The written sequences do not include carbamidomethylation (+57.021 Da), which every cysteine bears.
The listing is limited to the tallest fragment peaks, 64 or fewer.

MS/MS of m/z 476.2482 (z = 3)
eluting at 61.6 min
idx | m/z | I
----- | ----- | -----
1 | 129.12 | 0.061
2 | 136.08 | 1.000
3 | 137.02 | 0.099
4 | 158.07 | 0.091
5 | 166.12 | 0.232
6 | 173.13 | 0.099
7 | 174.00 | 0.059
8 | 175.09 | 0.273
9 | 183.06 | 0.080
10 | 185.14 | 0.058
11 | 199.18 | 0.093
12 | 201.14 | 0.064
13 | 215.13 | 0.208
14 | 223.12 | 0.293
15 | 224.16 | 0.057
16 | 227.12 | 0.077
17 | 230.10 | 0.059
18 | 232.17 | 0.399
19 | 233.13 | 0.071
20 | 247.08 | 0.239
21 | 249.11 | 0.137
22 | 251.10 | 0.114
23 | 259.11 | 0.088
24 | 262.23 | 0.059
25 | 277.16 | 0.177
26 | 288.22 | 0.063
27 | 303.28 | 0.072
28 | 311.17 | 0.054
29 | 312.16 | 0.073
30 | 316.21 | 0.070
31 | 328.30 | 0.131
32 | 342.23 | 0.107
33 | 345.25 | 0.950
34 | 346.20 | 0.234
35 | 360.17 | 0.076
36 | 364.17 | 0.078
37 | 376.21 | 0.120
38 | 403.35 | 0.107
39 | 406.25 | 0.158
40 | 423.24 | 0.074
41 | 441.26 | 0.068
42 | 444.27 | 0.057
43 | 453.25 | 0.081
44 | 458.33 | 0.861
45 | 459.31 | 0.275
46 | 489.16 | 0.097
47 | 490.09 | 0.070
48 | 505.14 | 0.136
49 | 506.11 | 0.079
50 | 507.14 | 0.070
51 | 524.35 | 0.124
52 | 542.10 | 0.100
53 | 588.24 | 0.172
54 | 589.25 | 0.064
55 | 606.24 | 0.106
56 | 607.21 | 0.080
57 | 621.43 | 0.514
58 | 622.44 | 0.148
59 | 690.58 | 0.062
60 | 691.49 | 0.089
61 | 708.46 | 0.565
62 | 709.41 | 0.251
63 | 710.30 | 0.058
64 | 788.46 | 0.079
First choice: VM(+15.99)EETLSYLLGR
ID confidence: near certain, 99%
Modified residues: oxidation on M2
Molecular formula: C62H103N15O21S
Theoretical neutral mass: 1425.7174 Da
Precursor error: +3.8 ppm
Explained intensity: 63%
Backbone bonds with an ion: 10 of 11
Source protein: Arginase-1 (ARG1, P05089)
Location: 211-222
Species: Homo sapiens
Precursor neutral mass: 1425.723 Da
Stretches of unproven order: V1-M2
Fragment ions: 136.08 [imm(Y)]; 158.07 [y1-NH3]; 173.13 [y3 2+]; 175.09 [y1]; 215.13 [y2-NH3]; 232.17 [y2]; 247.08 [b2]; 311.17 [y5 2+]; 345.25 [y3]; 360.17 [b6 2+]; 376.21 [b3]; 441.26 [y4-NH3]; 458.33 [y4]; 459.31 [y4 isotope]; 505.14 [b4]; 542.10 [b9 2+]; 588.24 [b5-H2O]; 589.25 [b5-H2O isotope]; 606.24 [b5]; 621.43 [y5]; 622.44 [y5 isotope]; 708.46 [y6]; 709.41 [y6 isotope]

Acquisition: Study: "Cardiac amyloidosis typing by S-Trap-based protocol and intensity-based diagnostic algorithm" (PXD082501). Taxon: Homo sapiens. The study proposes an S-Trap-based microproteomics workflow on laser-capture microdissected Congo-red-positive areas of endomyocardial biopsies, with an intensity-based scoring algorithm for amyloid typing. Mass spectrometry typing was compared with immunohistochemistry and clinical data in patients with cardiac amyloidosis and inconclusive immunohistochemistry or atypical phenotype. Conditions of this sample: material: endomyocardial biopsy, amyloid-rich microdissected area; clinical group: cardiac amyloidosis; extract: S-Trap tryptic digest. Proteolysis: trypsin. Fragment spectra were generated by HCD and measured on Orbitrap Fusion. Fragments were measured at unit resolution, so match them within 0.5 m/z.